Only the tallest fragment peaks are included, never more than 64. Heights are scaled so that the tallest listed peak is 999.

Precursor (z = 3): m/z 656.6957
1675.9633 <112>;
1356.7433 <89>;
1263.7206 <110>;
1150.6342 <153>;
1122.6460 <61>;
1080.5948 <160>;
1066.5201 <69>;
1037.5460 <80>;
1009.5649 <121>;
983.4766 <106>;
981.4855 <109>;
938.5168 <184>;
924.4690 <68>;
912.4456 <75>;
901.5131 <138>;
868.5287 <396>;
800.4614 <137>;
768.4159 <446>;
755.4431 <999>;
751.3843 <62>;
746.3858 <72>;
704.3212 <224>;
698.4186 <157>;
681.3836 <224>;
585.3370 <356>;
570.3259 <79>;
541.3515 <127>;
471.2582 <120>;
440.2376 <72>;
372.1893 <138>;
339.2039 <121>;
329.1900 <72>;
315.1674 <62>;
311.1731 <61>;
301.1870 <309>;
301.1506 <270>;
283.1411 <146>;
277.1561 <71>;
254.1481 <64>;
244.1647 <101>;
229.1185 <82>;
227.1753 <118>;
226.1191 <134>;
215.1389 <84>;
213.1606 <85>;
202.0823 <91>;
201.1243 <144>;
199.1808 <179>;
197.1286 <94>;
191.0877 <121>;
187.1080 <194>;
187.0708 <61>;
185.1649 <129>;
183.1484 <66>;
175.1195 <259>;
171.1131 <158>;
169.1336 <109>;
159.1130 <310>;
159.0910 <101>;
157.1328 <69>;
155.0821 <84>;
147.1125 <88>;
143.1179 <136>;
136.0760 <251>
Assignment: NSVAVVTDGSAVLGLGNIGPK
Confidence: very high, 99%
PTMs: none
Elemental formula: C85H146N24O29
Calculated mass: 1967.0688 Da
Precursor error: -1.8 ppm
Cleavages seen: 12 of 20
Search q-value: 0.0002
Species: Streptomyces rimosus
Peak identities: y1 147.1125, b2 202.0823, y2 244.1647, b3-H2O 283.1411, b3 301.1506, y3 301.1870, int GSAV 315.1674, b4 372.1893, b5 471.2582, b6 570.3259, y6 585.3370, y7 698.4186, y8 755.4431, y9 868.5287, b10-H2O 912.4456, b11-H2O 983.4766

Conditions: The sample was sourced from Streptomyces rimosus subsp. rimosus. Recorded for this sample: material: cells. The protease used was trypsin. Spectra from Q Exactive HF. The peak lists were processed by MaxQuant, which moves fragments of known charge to their 1+ m/z.